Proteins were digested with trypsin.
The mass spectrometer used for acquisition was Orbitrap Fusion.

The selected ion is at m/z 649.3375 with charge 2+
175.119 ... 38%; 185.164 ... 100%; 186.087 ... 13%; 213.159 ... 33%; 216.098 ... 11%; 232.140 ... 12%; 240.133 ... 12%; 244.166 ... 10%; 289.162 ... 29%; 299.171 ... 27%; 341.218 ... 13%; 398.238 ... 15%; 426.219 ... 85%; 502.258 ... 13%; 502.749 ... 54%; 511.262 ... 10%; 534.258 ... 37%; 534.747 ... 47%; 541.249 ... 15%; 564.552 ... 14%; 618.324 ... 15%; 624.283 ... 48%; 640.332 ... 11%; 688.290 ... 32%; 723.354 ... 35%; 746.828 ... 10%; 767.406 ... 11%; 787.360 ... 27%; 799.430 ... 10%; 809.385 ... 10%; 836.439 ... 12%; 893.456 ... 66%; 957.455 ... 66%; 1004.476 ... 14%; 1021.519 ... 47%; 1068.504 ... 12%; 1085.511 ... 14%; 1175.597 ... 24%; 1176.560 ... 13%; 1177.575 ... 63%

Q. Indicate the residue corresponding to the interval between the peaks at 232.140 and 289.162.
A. The residue mass of glycine (G) is 57.021, which matches the gap of 57.022.

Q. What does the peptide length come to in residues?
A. It contains 12 residues.

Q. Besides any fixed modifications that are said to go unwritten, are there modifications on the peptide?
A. Yes, modified as follows: oxidation on M7.

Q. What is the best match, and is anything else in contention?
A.
  LVQGLVM(+15.99)DHGGR, firm

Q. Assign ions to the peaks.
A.
175.119 → y1
232.140 → y2
289.162 → y3
426.219 → y4
541.249 → y5
688.290 → y6
787.360 → y7
957.455 → y9
1085.511 → y10
213.159 → b2
341.218 → b3
398.238 → b4
624.283 → y6-CH4SO
723.354 → y7-CH4SO
836.439 → y8-CH4SO
893.456 → y9-CH4SO
1021.519 → y10-CH4SO
1068.504 → y10-NH3
534.258 → y10-H2O++
534.747 → y10-NH3++
185.164 → a2
640.332 → precursor-H2O++
186.087 → internal-QG
299.171 → internal-QGL

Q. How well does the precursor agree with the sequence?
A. Referenced to the computed m/z of 649.3377, the error is -0.3 ppm.

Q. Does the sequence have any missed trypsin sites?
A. No site was missed.